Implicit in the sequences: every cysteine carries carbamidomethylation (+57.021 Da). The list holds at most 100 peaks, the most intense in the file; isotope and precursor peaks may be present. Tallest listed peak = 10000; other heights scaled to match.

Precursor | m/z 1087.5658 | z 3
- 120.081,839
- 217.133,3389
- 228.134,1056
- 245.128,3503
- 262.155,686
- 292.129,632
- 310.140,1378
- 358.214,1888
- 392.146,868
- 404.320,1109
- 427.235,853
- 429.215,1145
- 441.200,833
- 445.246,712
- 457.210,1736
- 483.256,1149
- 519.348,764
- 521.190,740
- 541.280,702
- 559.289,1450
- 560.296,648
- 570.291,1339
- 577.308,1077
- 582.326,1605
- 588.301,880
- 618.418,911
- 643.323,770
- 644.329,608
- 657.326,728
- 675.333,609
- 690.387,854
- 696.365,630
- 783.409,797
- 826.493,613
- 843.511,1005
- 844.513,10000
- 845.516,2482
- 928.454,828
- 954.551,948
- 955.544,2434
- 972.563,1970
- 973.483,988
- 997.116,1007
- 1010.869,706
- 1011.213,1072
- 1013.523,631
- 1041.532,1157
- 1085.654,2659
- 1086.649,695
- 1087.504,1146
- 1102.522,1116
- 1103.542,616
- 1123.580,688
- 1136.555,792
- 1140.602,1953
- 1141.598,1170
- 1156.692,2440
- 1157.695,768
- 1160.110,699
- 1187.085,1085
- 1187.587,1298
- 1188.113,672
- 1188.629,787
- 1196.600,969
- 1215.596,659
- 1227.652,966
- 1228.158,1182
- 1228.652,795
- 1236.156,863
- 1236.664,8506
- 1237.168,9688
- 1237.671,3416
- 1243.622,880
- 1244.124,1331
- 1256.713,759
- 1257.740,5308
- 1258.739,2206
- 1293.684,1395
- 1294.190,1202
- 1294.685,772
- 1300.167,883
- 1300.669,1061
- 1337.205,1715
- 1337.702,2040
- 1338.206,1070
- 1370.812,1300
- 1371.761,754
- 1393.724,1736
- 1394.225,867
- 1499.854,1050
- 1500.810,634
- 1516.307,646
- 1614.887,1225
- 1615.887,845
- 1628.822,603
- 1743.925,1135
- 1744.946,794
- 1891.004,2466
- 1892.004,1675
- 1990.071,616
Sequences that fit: {"ETPFLSNPGTNLVFEDEITALQPEVDK(+8)LK(+8)": 0.99}
Calculated mass: 3259.6835 Da; Mass error: -2.4 ppm; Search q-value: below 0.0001; Measured neutral mass: 3259.676 Da
Peak identities:
404.32: y3
519.35: y4
618.42: y5
844.51: y7
972.56: y8
1085.65: y9
1156.69: y10
1257.74: y11
1370.81: y12
1499.85: y13
1614.89: y14
1743.93: y15
1891.00: y16
1990.07: y17
1236.66: y22++
1293.68: y23++
1337.21: y24++
1393.72: y25++
1010.87: y27+++
588.30: b5
675.33: b6
826.49: y7-H2O
954.55: y8-H2O
955.54: y8-NH3
1227.65: y22-H2O++
310.14: b3-H2O
457.21: b4-H2O
570.29: b5-H2O
657.33: b6-H2O
1628.82: b15-H2O
217.13: internal PF-CO
228.13: internal NL
245.13: internal PF
358.21: internal PFL
392.15: internal FED
441.20: internal PEVD
445.25: internal PFLS
483.26: internal PGTNL
521.19: internal FEDE
559.29: internal PFLSN
577.31: internal PEVDK(+8)
582.33: internal PGTNLV
690.39: internal PEVDK(+8)L
120.08: imm F
560.30: internal PFLSN isotope
845.52: y7 isotope
1086.65: y9 isotope
1157.70: y10 isotope
1228.16: y22-H2O++ isotope
1228.65: y22-H2O++ 2nd isotope
1237.17: y22++ isotope
1237.67: y22++ 2nd isotope
1258.74: y11 isotope
1294.19: y23++ isotope
1294.69: y23++ 2nd isotope
1337.70: y24++ isotope
1338.21: y24++ 2nd isotope
1394.23: y25++ isotope
1615.89: y14 isotope
1892.00: y16 isotope

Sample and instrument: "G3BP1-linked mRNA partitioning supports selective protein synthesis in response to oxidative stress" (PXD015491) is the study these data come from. organism=Homo sapiens. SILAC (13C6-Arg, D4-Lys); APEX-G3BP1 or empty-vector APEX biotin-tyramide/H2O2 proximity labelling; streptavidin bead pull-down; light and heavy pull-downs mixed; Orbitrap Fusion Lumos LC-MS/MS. Recorded for this sample: strain: PC-3; material: cells; extract: streptavidin pull-down of APEX-biotinylated proteins; silac mix: light empty-vector APEX control and heavy APEX-G3BP1. Peptides were generated by digestion with trypsin. Acquisition details: instrument Orbitrap Fusion Lumos, fragmentation HCD.